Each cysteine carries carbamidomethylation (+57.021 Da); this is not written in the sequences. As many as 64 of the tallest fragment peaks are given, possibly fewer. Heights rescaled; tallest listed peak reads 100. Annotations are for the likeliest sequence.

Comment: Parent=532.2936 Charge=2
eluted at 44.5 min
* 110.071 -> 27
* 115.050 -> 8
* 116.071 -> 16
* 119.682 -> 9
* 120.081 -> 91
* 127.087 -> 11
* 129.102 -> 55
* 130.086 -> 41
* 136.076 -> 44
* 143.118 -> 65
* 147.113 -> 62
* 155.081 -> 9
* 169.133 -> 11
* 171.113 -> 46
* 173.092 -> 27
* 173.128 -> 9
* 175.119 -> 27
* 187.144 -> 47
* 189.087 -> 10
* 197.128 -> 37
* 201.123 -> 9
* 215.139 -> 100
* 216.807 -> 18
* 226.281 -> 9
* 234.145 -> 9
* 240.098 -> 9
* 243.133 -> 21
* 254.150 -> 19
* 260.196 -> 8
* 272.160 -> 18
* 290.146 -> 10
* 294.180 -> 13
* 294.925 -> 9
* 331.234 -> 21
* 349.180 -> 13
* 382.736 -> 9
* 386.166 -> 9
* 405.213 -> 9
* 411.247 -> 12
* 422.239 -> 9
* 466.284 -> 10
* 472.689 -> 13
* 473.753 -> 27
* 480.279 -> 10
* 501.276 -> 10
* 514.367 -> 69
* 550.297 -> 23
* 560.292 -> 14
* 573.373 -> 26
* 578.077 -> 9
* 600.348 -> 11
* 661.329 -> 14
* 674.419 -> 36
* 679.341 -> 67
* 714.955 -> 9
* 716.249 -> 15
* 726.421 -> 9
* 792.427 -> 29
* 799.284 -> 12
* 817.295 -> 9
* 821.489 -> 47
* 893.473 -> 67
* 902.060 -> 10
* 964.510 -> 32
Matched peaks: 147.113 y1 +K, 294.180 y2 +F, 422.239 y3 +Q, 550.297 y4 +Q, 679.341 y5 +E, 792.427 y6 +L, 893.473 y7 +T, 964.510 y8 +A, 171.113 b2 +VA, 272.160 b3 +T, 129.102 y1-18, 130.086 y1-17, 405.213 y3-17, 661.329 y5-18, 473.753 y8-18^2, 254.150 b3-18, 143.118 a2, 155.081 int AT-18, 173.092 int AT, 187.144 int TL-28, 197.128 int TL-18, 215.139 int TL, 243.133 int LE, 386.166 int EQQ, 120.081 immonium F
Ranked matches: {"VATLEQQFK": "confident"}
Chemical formula: C48H78N12O15 | Calculated monoisotopic mass: 1062.5710 Da | Bond coverage: 8 of 8 | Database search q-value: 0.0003 | Source protein: Cytochrome b-c1 complex subunit 2, mitochondrial (A0A0F7SJD9) | Protein positions: 397-405 | Precursor neutral mass: 1062.573 Da | Residues whose order the peaks leave open: none

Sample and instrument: The sample was obtained from Phaffia rhodozyma. Experimental condition: strain: CBS 6938; material: cells; time: 12 h culture; extract: K-ε-GG ubiquitin remnant peptide enrichment. The sample was digested using trypsin. Precursors were fragmented using HCD; instrument: Q Exactive HF-X.